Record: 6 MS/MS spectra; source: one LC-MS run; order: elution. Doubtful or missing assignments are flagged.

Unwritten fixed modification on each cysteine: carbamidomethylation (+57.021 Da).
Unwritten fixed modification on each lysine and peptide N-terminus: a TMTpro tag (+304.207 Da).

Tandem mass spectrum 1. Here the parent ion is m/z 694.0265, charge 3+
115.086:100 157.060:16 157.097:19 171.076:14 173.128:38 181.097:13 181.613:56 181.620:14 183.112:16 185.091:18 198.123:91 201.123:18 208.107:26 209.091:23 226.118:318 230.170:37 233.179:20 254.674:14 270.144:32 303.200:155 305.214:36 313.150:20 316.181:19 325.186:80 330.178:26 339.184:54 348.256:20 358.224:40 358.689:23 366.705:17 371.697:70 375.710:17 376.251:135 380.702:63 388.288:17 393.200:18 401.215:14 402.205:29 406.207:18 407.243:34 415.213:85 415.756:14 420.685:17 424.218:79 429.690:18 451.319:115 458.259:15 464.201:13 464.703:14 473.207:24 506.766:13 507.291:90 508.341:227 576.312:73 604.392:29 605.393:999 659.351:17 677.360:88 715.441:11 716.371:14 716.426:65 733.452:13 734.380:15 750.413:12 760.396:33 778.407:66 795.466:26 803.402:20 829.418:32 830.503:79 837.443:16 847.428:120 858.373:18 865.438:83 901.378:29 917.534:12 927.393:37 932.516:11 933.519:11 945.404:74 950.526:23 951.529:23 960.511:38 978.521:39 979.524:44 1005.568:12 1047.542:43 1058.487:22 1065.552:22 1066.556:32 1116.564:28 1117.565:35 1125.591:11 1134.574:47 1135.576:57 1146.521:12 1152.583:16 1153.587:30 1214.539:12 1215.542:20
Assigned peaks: 451.32 = y1 +K | 508.34 = y2 +G | 254.67 = y2^2+ | 605.39 = y3 +P | 303.20 = y3^2+ | 733.45 = y4 +Q | 830.50 = y5 +P | 415.76 = y5^2+ | 917.53 = y6 +S | 376.25 = b1 +A | 507.29 = b2 +M | 715.44 = y4-18 | 716.43 = y4-17 | 407.24 = y5-17^2+ | 576.31 = b3-98 | 677.36 = b4-98 | 778.41 = b5-98 | 858.37 = b5-18 | 865.44 = b6-98 | 945.40 = b6-18 | 978.52 = b7-98 | 1058.49 = b7-18 | 1065.55 = b8-98 | 1152.58 = b9-98 | 348.26 = a1 | 157.10 = int. SP-28 | 173.13 = int. SI-28 | 183.11 = int. SI-18 | 185.09 = int. SP | 198.12 = int. PQ-28 | 201.12 = int. SI | 226.12 = int. PQ | 313.15 = int. SPQ | 305.21 = tag ion | 979.52 = b7-98 13C
Suggested sequence: AMS(ph)TTSISSPQPGK
Confidence in the match: 90%
Not ruled out: AMST(ph)TSISSPQPGK (5%)

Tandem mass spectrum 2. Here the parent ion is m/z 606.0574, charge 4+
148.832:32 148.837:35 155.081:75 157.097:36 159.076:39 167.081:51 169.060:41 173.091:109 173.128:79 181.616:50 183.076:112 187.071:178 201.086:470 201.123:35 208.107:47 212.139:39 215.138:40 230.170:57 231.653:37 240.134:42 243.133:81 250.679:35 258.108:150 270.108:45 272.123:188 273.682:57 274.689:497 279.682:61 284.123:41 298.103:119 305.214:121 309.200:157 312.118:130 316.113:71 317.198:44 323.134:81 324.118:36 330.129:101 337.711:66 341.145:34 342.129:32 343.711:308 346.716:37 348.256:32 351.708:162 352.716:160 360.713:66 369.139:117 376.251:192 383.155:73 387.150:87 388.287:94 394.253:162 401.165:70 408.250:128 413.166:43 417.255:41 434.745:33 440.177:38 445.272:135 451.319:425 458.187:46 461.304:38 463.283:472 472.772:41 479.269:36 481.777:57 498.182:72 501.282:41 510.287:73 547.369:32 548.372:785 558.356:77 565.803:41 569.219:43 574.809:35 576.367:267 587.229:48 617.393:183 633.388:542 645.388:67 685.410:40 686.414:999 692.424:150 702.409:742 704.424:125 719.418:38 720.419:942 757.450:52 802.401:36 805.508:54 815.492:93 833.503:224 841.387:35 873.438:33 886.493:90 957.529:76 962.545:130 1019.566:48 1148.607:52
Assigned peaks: 451.32 = y1 +K | 548.37 = y2 +P | 274.69 = y2^2+ | 802.40 = y4 +SS(ph) | 873.44 = y5 +A | 376.25 = b1 +A | 463.28 = b2 +S | 576.37 = b3 +L | 633.39 = b4 +G | 720.42 = b5 +S | 833.50 = b6 +L | 962.55 = b7 +E | 1019.57 = b8 +G | 1148.61 = b9 +E | 617.39 = y3-98 | 309.20 = y3-98^2+ | 704.42 = y4-98 | 352.72 = y4-98^2+ | 445.27 = b2-18 | 558.36 = b3-18 | 702.41 = b5-18 | 815.49 = b6-18 | 348.26 = a1 | 692.42 = a5 | 805.51 = a6 | 159.08 = int. AS | 169.06 = int. EG-18 | 173.09 = int. EA-28 | 173.13 = int. SL-28 | 183.08 = int. EA-18 | 187.07 = int. EG | 201.09 = int. EA | 201.12 = int. SL | 215.14 = int. LE-28 | 243.13 = int. LE | 258.11 = int. GEA | 272.12 = int. AEA | 298.10 = int. EGE-18 | 312.12 = int. EAE-18 | 316.11 = int. EGE | 330.13 = int. EAE | 387.15 = int. EGEA | 401.17 = int. EAEA | 305.21 = tag ion
Suggested sequence: ASLGSLEGEAEAEASS(ph)PK
Confidence in the match: 99%

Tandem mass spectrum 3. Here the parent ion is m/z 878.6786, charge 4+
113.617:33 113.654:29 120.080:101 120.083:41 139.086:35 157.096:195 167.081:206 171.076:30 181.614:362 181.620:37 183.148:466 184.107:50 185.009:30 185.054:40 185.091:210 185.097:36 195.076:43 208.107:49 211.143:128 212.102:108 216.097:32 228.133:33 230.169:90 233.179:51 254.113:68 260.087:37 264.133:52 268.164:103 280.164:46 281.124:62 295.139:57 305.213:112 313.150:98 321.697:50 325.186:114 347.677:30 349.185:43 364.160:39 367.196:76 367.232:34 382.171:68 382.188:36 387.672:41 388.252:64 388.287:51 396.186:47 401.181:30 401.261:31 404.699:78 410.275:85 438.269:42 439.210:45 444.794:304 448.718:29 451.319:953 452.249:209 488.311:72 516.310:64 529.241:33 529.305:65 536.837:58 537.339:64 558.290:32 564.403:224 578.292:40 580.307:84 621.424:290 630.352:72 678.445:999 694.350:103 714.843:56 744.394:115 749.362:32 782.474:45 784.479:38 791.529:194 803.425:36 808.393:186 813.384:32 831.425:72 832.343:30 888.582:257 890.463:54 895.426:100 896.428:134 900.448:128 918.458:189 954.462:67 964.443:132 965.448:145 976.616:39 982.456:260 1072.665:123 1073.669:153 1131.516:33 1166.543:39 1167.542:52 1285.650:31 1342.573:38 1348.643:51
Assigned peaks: 451.32 = y1 +K | 564.40 = y2 +I | 621.42 = y3 +G | 678.45 = y4 +G | 791.53 = y5 +L | 888.58 = y6 +P | 444.79 = y6^2+ | 488.31 = y7^2+ +S | 1072.67 = y8 +P | 536.84 = y8^2+ | 452.25 = b1 +M(ox) | 580.31 = b2 +Q | 694.35 = b3 +N | 808.39 = b4 +N | 895.43 = b5 +S | 982.46 = b6 +S | 1166.54 = b8 +PS | 516.31 = b2-64 | 630.35 = b3-64 | 744.39 = b4-64 | 831.43 = b5-64 | 918.46 = b6-64 | 964.44 = b6-18 | 1348.64 = b10-98 | 954.46 = a6 | 157.10 = int. SP-28 | 167.08 = int. SP-18 | 183.15 = int. PL-28 | 184.11 = int. PN-28 | 185.09 = int. SP | 211.14 = int. PL | 212.10 = int. PN | 216.10 = int. NT | 228.13 = int. LGG | 260.09 = int. SDG | 268.16 = int. PLG | 295.14 = int. PNT-18 | 313.15 = int. PNT | 325.19 = int. PLGG | 438.27 = int. PLGGI | 120.08 = F immonium | 305.21 = tag ion | 537.34 = y8^2+ 13C | 965.45 = b6-18 13C | 1073.67 = y8 13C | 1167.54 = b8 13C
Suggested sequence: M(ox)QNNSSPSIS(ph)PNTSFTSDGSPSPLGGIK
Confidence in the match: 55%
Not ruled out: M(ox)QNNSSPSISPNTSFTSDGS(ph)PSPLGGIK (20%); M(ox)QNNSSPSISPNTS(ph)FTSDGSPSPLGGIK (5%); M(ox)QNNSSPSISPNTSFTS(ph)DGSPSPLGGIK (5%)

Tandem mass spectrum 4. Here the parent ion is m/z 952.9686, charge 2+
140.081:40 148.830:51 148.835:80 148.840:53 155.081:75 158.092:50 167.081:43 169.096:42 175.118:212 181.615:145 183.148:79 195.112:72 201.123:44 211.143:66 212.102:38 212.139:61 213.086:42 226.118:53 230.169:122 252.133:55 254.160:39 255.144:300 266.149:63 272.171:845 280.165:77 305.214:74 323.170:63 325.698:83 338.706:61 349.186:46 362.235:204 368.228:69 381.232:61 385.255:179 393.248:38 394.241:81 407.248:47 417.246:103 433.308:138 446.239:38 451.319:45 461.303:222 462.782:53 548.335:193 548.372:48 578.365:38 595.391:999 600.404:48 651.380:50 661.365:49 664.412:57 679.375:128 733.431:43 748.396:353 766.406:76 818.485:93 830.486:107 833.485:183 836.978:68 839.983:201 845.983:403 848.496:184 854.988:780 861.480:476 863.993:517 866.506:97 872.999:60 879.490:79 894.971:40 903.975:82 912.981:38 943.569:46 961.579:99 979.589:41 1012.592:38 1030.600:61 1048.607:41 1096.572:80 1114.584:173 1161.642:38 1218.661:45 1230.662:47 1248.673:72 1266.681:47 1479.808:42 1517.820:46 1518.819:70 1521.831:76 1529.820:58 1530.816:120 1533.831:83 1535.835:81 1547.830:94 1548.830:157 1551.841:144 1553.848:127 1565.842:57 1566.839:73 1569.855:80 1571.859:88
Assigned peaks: 175.12 = y1 +R | 272.17 = y2 +P | 385.26 = y3 +L | 595.39 = y5 +PL | 362.24 = b1 +G | 461.30 = b2 +V | 548.34 = b3 +S | 679.38 = b4 +M | 158.09 = y1-17 | 254.16 = y2-18 | 255.14 = y2-17 | 368.23 = y3-17 | 578.37 = y5-17 | 664.41 = y6-98 | 848.50 = y8-98 | 961.58 = y9-98 | 661.37 = b4-18 | 748.40 = b5-98 | 861.48 = b6-98 | 433.31 = a2 | 651.38 = a4 | 903.98 = precursor-98^2+ | 183.15 = int. LP-28 | 211.14 = int. LP | 305.21 = tag ion
Suggested sequence: GVSMS(ph)LPSS(ph)PLLPR
Confidence in the match: 85%
Not ruled out: GVSMSLPS(ph)S(ph)PLLPR (5%); GVSMS(ph)LPS(ph)SPLLPR (5%)

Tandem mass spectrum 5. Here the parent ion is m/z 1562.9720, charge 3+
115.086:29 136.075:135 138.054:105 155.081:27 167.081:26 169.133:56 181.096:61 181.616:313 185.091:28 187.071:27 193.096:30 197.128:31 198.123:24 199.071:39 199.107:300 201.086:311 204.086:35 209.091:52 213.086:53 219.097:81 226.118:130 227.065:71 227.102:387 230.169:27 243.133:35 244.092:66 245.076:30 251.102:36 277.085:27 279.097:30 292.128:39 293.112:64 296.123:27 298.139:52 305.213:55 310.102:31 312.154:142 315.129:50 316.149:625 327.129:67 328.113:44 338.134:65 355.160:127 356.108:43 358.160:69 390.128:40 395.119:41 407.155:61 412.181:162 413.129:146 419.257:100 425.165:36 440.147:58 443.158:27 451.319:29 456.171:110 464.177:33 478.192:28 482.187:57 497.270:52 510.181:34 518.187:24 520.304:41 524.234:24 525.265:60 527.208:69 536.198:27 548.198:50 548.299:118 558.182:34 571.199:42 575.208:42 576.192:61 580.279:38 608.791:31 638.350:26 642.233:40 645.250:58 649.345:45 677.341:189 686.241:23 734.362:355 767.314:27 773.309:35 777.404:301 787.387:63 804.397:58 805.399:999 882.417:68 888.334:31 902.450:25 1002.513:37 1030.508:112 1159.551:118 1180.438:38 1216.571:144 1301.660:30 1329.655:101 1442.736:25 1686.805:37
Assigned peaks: 219.10 = y2 +EA | 316.15 = y3 +P | 419.26 = b1 +N | 548.30 = b2 +E | 677.34 = b3 +E | 734.36 = b4 +G | 805.40 = b5 +A | 902.45 = b6 +P | 1030.51 = b7 +Q | 1159.55 = b8 +E | 1216.57 = b9 +G | 1329.66 = b10 +I | 1442.74 = b11 +L | 1686.81 = b13 +ED | 201.09 = y2-18 | 298.14 = y3-18 | 787.39 = b5-18 | 520.30 = a2 | 649.35 = a3 | 777.40 = a5 | 1002.51 = a7 | 1301.66 = a10 | 169.13 = int. PV-28 | 185.09 = int. DP-28 | 187.07 = int. EG | 197.13 = int. PV | 198.12 = int. PQ-28 | 199.11 = int. EP-28 | 209.09 = int. EP-18 | 213.09 = int. DP | 226.12 = int. PQ | 227.07 = int. ED-18 | 227.10 = int. EP | 243.13 = int. LE | 244.09 = int. NE | 245.08 = int. ED | 251.10 = int. DY-28 | 277.09 = int. EM(ox) | 279.10 = int. DY | 292.13 = int. YQ | 293.11 = int. YE | 312.15 = int. PVD | 315.13 = int. QEG | 327.13 = int. PDN | 328.11 = int. DPD | 355.16 = int. PQE | 358.16 = int. LED | 407.16 = int. YQD | 412.18 = int. PQEG | 440.15 = int. YEM(ox) | 456.17 = int. PDNE | 464.18 = int. GYQD | 478.19 = int. NEAY | 524.23 = int. PVDPD | 525.27 = int. PQEGI | 527.21 = int. PDNEA | 536.20 = int. QDYE | 638.35 = int. PQEGIL | 136.08 = Y immonium | 305.21 = tag ion
Suggested sequence: NEEGAPQEGILEDMPVDPDNEAYEM(ox)PS(ph)EEGYQDYEPEA
Confidence in the match: 70%
Not ruled out: NEEGAPQEGILEDMPVDPDNEAYEM(ox)PSEEGYQDY(ph)EPEA (5%)

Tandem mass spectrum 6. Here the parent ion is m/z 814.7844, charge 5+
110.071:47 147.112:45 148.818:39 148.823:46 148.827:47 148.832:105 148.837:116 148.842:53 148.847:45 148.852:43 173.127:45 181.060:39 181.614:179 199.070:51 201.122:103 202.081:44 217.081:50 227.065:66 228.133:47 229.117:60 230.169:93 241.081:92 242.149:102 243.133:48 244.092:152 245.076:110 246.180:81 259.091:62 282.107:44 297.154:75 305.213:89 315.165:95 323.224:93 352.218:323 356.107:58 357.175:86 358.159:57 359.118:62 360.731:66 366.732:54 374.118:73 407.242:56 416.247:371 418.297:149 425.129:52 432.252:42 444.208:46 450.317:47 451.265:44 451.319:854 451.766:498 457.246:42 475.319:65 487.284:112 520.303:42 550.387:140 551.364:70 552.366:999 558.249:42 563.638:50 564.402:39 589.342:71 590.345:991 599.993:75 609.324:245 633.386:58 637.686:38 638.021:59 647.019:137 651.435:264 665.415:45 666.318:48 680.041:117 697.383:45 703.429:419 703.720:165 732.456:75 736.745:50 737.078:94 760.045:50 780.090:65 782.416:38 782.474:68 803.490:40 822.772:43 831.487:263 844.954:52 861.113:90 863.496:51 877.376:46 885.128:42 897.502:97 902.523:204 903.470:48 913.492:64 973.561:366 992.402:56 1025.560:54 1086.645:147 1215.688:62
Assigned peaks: 451.32 = y1 +K | 552.37 = y2 +T | 651.44 = y3 +V | 782.47 = y4 +M | 897.50 = y5 +D | 1025.56 = y6 +Q | 418.30 = b1 +I | 475.32 = b2 +G | 590.35 = b3 +D | 703.43 = b4 +L | 831.49 = b5 +Q | 902.52 = b6 +A | 973.56 = b7 +A | 1086.65 = b8 +I | 1215.69 = b9 +E | 803.49 = a5 | 173.13 = int. VT-28 | 199.07 = int. ES-18 | 201.12 = int. VT | 217.08 = int. ES | 227.07 = int. ED-18 | 228.13 = int. IN | 229.12 = int. DL | 242.15 = int. LQ | 243.13 = int. IE | 244.09 = int. EN | 245.08 = int. ED | 356.11 = int. EDE-18 | 357.18 = int. DLQ | 358.16 = int. IED | 359.12 = int. DEN | 374.12 = int. EDE | 305.21 = tag ion
Suggested sequence: IGDLQAAIEDEM(ox)ESDENEDLINS(ph)LQDMVTK
Confidence in the match: 55%
Not ruled out: IGDLQAAIEDEM(ox)ES(ph)DENEDLINSLQDMVTK (45%)

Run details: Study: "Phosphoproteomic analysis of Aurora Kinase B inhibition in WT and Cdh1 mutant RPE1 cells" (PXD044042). Derived from Homo sapiens. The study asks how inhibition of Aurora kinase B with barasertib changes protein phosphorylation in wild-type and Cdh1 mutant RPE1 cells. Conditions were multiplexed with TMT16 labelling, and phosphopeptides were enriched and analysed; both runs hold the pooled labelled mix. Experimental condition: strain: RPE1; material: cells; tmt mix: wild type and Cdh1 mutant, barasertib and untreated. Digestion: trypsin. For these measurements the instrument was Orbitrap Eclipse and fragmentation was done by HCD.